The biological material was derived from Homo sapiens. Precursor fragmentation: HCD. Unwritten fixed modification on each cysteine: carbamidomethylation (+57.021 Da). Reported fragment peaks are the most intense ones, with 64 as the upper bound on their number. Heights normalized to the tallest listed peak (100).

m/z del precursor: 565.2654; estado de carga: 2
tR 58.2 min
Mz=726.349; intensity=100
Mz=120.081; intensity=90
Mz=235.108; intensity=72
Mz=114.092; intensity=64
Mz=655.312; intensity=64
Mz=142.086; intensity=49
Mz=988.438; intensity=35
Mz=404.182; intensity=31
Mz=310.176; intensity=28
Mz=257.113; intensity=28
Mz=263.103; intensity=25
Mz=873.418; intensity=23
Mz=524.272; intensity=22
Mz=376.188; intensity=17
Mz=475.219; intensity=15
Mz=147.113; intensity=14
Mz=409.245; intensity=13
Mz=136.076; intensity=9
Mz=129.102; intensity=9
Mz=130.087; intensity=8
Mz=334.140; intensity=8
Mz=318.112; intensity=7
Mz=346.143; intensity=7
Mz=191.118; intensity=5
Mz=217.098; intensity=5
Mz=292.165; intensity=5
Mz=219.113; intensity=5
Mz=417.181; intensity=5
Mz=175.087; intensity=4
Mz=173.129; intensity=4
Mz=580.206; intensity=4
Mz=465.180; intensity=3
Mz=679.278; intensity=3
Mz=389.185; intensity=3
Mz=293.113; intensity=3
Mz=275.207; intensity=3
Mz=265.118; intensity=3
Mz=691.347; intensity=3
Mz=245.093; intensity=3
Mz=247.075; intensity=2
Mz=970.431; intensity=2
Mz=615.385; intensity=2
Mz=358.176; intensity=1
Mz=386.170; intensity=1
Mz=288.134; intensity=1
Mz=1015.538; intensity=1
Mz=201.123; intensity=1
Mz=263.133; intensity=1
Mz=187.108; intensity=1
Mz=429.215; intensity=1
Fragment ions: 147.113 y1, 310.176 y2, 409.245 y3, 524.272 y4, 655.312 y5, 726.349 y6, 873.418 y7, 988.438 y8, 142.086 b1, 257.113 b2, 404.182 b3, 475.219 b4, 129.102 y1-H2O, 130.087 y1-NH3, 292.165 y2-H2O, 970.431 y8-H2O, 386.170 b3-H2O, 114.092 a1, 376.188 a3, 191.118 int FA-CO, 219.113 int FA, 235.108 int DF-CO, 247.075 int MD, 263.103 int DF, 318.112 int AMD, 334.140 int DFA, 346.143 int MDV, 417.181 int AMDV, 465.180 int DFAM, 120.081 imm(F), 136.076 imm(Y)
Hits:
  [Acetyl]-VDFAMDVYK (confidence 0.99)
Modifications: acetylation on the N-terminus
Chemical formula: C52H76N10O16S
Calculated monoisotopic mass: 1128.5161 Da
Precursor mass error: +0.1 ppm
Measured neutral mass: 1128.516 Da
Order not shown by the fragments: none